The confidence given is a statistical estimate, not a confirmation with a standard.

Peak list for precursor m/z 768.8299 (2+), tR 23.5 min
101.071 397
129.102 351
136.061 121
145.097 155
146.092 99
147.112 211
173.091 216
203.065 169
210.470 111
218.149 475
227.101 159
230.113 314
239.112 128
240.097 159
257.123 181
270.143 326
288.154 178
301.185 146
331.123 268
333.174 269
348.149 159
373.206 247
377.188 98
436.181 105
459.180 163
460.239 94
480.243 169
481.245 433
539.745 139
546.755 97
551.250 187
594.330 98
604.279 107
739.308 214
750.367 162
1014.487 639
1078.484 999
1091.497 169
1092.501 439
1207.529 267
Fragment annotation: Q immonium = 101.071, y1-H2O = 129.102, y1 = 147.112, b2 = 203.065, b3 = 331.123, b4 = 459.180, y9²⁺ = 539.745, y6 = 739.308, y9-CH4SO = 1014.487, y9 = 1078.484
Shortlist: {"SDQQPEIC(+57.02)GEM(+15.99)VK": "60%"}
Observed mass: 1535.645 Da

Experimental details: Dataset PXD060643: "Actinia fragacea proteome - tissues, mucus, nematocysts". This sample is of Actinia fragacea origin. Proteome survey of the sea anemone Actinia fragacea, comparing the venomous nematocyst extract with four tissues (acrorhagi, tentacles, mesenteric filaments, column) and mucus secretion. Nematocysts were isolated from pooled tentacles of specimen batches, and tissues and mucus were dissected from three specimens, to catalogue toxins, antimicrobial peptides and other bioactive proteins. The enzyme used for digestion was trypsin. Instrument and fragmentation method: Q Exactive HF, HCD.